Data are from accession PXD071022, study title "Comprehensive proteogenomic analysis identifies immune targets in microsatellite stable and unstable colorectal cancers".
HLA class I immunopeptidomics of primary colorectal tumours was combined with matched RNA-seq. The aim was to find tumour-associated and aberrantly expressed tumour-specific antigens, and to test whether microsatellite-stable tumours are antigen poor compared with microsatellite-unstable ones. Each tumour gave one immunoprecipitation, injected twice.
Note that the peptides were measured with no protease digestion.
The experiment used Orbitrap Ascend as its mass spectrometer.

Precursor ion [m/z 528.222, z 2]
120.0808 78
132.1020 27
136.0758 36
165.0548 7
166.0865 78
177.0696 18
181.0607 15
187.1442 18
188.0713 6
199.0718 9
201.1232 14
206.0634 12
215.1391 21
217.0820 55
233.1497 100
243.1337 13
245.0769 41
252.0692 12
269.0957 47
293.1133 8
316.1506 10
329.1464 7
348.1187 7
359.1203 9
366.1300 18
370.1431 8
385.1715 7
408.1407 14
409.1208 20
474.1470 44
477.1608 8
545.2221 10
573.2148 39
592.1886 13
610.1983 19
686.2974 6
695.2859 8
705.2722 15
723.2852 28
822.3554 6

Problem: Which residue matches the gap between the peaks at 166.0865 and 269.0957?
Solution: For a gap of 103.0092, the match is cysteine (C), with residue mass 103.0092.

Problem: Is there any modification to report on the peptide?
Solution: Modifications to report: none.

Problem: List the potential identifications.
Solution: DENDVITCF [99%]

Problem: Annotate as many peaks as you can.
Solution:
120.08 imm(F)
166.09 y1
217.08 a2
269.10 y2
474.15 b4
245.08 b2
573.21 b5
215.14 int(IT)
187.14 int(IT-CO)
545.22 a5
359.12 b3
370.14 y3
329.15 int(NDV)
686.30 b6
Looks chimeric with: DEYSDLVTL, charge 2, m/z 527.75; its peaks: y1 132.10, y2 233.15, b3 408.14, b5 610.20, b6 723.29, b7 822.36